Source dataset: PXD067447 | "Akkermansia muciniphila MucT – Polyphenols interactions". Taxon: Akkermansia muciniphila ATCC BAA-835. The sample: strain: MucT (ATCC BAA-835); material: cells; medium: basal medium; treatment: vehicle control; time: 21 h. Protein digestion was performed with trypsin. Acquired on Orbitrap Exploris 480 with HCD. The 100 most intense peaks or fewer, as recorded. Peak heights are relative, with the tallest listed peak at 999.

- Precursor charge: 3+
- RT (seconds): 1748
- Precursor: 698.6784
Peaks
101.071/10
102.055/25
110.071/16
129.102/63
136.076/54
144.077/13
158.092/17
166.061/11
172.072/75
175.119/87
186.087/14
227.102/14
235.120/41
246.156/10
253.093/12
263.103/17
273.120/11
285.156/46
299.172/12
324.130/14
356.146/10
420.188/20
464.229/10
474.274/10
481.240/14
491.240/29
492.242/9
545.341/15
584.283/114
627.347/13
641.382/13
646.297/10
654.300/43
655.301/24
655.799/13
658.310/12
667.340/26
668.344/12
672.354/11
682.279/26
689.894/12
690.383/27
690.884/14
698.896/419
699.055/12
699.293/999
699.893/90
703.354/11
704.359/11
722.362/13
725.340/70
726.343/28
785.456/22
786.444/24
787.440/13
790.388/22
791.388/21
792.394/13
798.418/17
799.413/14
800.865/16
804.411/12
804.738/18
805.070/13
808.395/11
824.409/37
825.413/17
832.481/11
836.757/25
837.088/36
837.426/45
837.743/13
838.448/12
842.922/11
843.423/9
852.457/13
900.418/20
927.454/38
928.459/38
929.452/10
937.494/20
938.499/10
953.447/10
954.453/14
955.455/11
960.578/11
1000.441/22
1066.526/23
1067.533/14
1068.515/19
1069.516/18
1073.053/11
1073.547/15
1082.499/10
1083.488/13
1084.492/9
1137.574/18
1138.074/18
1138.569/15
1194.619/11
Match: RLDLEGNEVCQGISVYGNK
Confidence: 99%
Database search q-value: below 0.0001
Protein match: Glucose-6-phosphate isomerase (pgi, B2UNS2)
Precursor neutral mass: 2093.013 Da
Order not shown by the fragments: R1-E5, G6-N7, C10-I13, S14-V15, Y16-K19
Ion assignments: 101.071: immonium Q, 102.055: immonium E, 129.102: y1-H2O+, 136.076: immonium Y, 464.229: b8++, 481.240: y4+, 627.347: b5+, 667.340: y6+, 668.344: y6+ 13C, 725.340: y14-H2O++, 798.418: b7+, 927.454: b8+, 928.459: b8+ 13C, 1068.515: y10+, 1069.516: y10+ 13C